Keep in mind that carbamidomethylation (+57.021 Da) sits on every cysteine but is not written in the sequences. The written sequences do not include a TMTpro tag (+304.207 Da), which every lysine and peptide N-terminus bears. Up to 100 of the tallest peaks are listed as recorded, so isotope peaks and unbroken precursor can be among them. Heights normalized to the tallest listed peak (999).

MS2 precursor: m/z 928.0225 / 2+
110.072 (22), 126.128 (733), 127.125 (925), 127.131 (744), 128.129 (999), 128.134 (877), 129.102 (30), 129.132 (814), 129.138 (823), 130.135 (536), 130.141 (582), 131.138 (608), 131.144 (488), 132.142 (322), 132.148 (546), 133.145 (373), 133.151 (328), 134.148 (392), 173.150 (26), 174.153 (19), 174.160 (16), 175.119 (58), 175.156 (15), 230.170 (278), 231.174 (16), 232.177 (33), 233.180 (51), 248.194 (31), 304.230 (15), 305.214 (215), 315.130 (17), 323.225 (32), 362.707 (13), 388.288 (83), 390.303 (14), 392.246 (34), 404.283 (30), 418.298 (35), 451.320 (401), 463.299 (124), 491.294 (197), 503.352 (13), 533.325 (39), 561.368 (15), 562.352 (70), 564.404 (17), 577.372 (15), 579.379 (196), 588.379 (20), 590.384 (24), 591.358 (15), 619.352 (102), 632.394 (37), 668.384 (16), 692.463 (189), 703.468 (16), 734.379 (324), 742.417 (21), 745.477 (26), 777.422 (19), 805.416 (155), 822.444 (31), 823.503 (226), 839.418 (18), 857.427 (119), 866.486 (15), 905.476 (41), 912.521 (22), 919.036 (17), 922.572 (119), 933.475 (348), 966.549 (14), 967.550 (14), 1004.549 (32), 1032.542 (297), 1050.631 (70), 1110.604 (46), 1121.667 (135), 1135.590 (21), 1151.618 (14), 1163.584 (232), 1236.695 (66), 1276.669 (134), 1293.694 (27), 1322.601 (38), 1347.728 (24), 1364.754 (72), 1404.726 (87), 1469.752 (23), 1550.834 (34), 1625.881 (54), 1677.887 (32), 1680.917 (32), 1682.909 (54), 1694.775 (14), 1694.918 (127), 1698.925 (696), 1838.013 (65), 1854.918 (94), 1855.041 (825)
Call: WQDAQVMLQK
ID confidence: very high
Monoisotopic mass: 1854.0319 Da; Precursor error: -0.8 ppm; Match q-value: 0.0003; Observed mass: 1854.030 Da
Fragment matches: 451.320 [y1] | 579.379 [y2] | 692.463 [y3] | 823.503 [y4] | 922.572 [y5] | 1050.631 [y6] | 1121.667 [y7] | 1236.695 [y8] | 1364.754 [y9] | 491.294 [b1] | 619.352 [b2] | 734.379 [b3] | 805.416 [b4] | 933.475 [b5] | 1032.542 [b6] | 1163.584 [b7] | 1276.669 [b8] | 1404.726 [b9] | 561.368 [y2-H2O] | 562.352 [y2-NH3] | 1347.728 [y9-NH3] | 463.299 [a1] | 591.358 [a2] | 777.422 [a4] | 905.476 [a5] | 1004.549 [a6] | 1135.590 [a7] | 1855.041 [parent] | 315.130 [int QDA] | 305.214 [whole tag] | 126.128 [reporter ion] | 127.125 [reporter ion] | 127.131 [reporter ion] | 128.129 [reporter ion] | 128.134 [reporter ion] | 129.132 [reporter ion] | 129.138 [reporter ion] | 130.135 [reporter ion] | 130.141 [reporter ion] | 131.138 [reporter ion] | 131.144 [reporter ion] | 132.142 [reporter ion] | 132.148 [reporter ion] | 133.145 [reporter ion] | 133.151 [reporter ion] | 134.148 [reporter ion]

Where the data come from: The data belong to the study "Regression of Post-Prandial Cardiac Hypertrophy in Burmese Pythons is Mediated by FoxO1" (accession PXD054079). The sample was obtained from Python bivittatus. Conditions of this sample: material: heart ventricle tissue; mixed: pooled feeding timepoints (TMT multiplex). Digestion was done with trypsin. Instrument for these spectra: Q Exactive HF-X. Where isotope peaks gave a fragment's charge, it was converted to its singly charged m/z.